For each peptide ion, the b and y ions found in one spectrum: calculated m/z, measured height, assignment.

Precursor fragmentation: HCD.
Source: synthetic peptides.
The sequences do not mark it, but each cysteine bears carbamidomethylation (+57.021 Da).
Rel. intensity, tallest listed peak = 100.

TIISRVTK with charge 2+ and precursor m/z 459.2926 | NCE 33
#1 147.113, 15% <y1>
#2 215.139, 20% <b2>
#3 248.160, 2% <y2>
#4 347.229, 1% <y3>
#5 352.227, 5% <y6^2+>
#6 408.769, 4% <y7^2+>
#7 503.330, 2% <y4>
#8 571.356, 3% <b5>
#9 590.362, 29% <y5>
#10 670.425, 2% <b6>
#11 703.446, 100% <y6>
#12 771.472, 3% <b7>
#13 816.530, 4% <y7>

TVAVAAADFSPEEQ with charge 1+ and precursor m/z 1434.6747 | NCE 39
#1 147.076, 20% <y1>
#2 201.123, 62% <b2>
#3 272.160, 100% <b3>
#4 276.119, 13% <y2>
#5 371.229, 20% <b4>
#6 442.266, 8% <b5>
#7 502.214, 38% <y4>
#8 513.303, 6% <b6>
#9 589.246, 3% <y5>

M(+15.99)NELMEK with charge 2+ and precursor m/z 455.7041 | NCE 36
#1 147.113, 100% <y1>
#2 262.086, 44% <b2>
#3 276.155, 79% <y2>
#4 391.128, 35% <b3>
#5 407.196, 94% <y3>
#6 504.212, 10% <b4>
#7 520.280, 54% <y4>
#8 649.323, 16% <y5>
#9 763.365, 11% <y6>

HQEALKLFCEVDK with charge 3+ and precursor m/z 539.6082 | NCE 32
#1 147.113, 41% <y1>
#2 262.140, 27% <y2>
#3 266.125, 42% <b2>
#4 361.208, 17% <y3>
#5 395.167, 12% <b3>
#6 410.737, 27% <b7^2+>
#7 455.721, 8% <y7^2+>
#8 466.204, 46% <b4>
#9 484.272, 9% <b8^2+>
#10 490.251, 18% <y4>
#11 519.768, 17% <y8^2+>
#12 564.287, 5% <b9^2+>
#13 579.289, 91% <b5>
#14 611.829, 5% <y10^2+>
#15 628.808, 7% <b10^2+>
#16 650.281, 45% <y5>
#17 676.350, 12% <y11^2+>
#18 678.342, 13% <b11^2+>
#19 707.383, 23% <b6>
#20 735.856, 20% <b12^2+>
#21 740.379, 13% <y12^2+>
#22 797.350, 100% <y6>
#23 910.434, 66% <y7>
#24 1038.529, 10% <y8>

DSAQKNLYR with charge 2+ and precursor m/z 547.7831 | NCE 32
#1 175.119, 33% <y1>
#2 203.066, 24% <b2>
#3 274.103, 8% <b3>
#4 338.182, 20% <y2>
#5 347.206, 3% <y5^2+>
#6 402.162, 5% <b4>
#7 411.235, 7% <y6^2+>
#8 446.754, 28% <y7^2+>
#9 451.266, 23% <y3>
#10 490.270, 49% <y8^2+>
#11 530.257, 13% <b5>
#12 565.309, 92% <y4>
#13 644.300, 5% <b6>
#14 693.404, 100% <y5>
#15 757.384, 5% <b7>
#16 821.463, 41% <y6>
#17 892.500, 20% <y7>

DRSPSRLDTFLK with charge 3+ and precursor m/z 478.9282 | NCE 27
#1 147.113, 30% <y1>
#2 260.197, 10% <y2>
#3 464.236, 30% <b8^2+>
#4 508.313, 10% <y4>
#5 514.760, 20% <b9^2+>
#6 582.325, 5% <y10^2+>
#7 588.294, 80% <b10^2+>
#8 644.836, 100% <b11^2+>

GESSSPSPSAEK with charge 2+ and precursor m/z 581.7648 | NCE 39
#1 147.113, 10% <y1>
#2 187.071, 59% <b2>
#3 274.103, 16% <b3>
#4 276.155, 8% <y2>
#5 347.193, 10% <y3>
#6 358.185, 11% <y7^2+>
#7 361.135, 1% <b4>
#8 434.225, 9% <y4>
#9 531.277, 100% <y5>
#10 618.309, 26% <y6>
#11 715.362, 80% <y7>
#12 802.394, 23% <y8>
#13 889.426, 12% <y9>
#14 976.458, 16% <y10>

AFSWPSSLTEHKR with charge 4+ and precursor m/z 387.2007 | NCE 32
#1 175.119, 45% <y1>
#2 219.113, 24% <b2>
#3 220.640, 17% <y3^2+>
#4 285.161, 4% <y4^2+>
#5 303.214, 20% <y2>
#6 306.145, 18% <b3>
#7 335.685, 35% <y5^2+>
#8 352.193, 8% <y9^3+>
#9 392.227, 21% <y6^2+>
#10 435.743, 32% <y7^2+>
#11 440.273, 56% <y3>
#12 479.259, 29% <y8^2+>
#13 527.786, 23% <y9^2+>
#14 569.315, 41% <y4>
#15 670.363, 100% <y5>
#16 783.447, 19% <y6>
#17 870.479, 26% <y7>
#18 957.511, 27% <y8>
#19 1054.564, 5% <y9>